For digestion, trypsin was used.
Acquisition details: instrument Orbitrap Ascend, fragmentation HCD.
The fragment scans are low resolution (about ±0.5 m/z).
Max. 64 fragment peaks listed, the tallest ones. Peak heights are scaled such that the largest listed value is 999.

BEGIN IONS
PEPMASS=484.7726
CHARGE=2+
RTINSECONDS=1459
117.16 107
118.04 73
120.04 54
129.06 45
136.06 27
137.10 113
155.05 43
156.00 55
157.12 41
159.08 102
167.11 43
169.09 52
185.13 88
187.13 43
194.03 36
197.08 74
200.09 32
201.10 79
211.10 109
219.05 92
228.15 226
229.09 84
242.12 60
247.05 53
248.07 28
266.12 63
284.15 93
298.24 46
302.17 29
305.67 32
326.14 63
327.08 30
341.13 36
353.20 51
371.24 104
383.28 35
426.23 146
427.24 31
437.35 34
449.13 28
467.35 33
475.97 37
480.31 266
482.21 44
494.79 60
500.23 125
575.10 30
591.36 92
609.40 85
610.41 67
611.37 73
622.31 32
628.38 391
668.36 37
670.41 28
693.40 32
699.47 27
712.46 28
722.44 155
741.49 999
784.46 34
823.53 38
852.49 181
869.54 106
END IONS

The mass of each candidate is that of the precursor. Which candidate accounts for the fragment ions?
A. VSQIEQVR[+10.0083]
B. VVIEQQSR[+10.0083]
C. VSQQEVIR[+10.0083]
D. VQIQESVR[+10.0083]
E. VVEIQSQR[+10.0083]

Answer: D

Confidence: 0.99
Matched peaks:
167.11  y1-H2O
185.13  y1
200.09  a2
211.10  b2-NH3
228.15  b2
284.15  y2
353.20  y3-H2O
371.24  y3
426.23  y7-H2O^2
482.21  y4-H2O
500.23  y4
611.37  y5-NH3
628.38  y5
668.36  b6-NH3
741.49  y6
784.46  b7
852.49  y7-NH3
869.54  y7